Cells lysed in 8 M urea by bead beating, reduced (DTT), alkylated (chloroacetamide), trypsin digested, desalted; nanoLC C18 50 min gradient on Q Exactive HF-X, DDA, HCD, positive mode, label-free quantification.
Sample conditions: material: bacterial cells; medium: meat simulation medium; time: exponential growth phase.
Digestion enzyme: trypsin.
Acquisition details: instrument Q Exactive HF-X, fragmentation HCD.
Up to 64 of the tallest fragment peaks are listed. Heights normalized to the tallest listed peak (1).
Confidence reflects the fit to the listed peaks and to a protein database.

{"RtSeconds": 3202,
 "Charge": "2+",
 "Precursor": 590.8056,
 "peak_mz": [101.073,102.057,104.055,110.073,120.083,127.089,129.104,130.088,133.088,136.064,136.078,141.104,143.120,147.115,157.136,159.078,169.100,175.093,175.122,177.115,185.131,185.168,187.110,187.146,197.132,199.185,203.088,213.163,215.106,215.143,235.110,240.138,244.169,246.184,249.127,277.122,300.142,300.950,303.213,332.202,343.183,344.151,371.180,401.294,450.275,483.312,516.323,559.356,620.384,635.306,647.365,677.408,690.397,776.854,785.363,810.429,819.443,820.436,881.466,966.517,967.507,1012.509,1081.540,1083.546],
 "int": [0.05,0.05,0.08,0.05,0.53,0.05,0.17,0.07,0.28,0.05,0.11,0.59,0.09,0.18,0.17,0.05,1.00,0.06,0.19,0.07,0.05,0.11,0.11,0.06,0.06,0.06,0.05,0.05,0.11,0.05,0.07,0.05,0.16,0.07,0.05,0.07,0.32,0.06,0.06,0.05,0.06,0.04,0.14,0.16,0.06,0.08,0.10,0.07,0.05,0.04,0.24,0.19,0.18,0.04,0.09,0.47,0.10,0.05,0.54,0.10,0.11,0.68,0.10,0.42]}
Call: VDFEMAEIVK, almost certain, 98%
Modifications: none
Chemical formula: C53H85N11O17S
Calculated monoisotopic mass: 1179.5846 Da
Backbone bonds with an ion: 7 of 9
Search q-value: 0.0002
Organism: Brochothrix thermosphacta
Measured neutral mass: 1179.597 Da
Labelled peaks:
mz,ion
147.115,y1
246.184,y2
559.356,y5
690.397,y6
819.443,y7
966.517,y8
1081.540,y9
215.106,b2
129.104,y1-H2O
130.088,y1-NH3
187.110,a2
102.057,immonium E
104.055,immonium M
120.083,immonium F
Likely interfering peptide: PAMAYMDIIR (2+, m/z 590.80): b2 169.100, y1 175.122, b3 300.142, b4 371.180, y3 401.294, y4 516.323, y5 647.365, y6 810.429, y7 881.466, y8 1012.509, y9 1083.546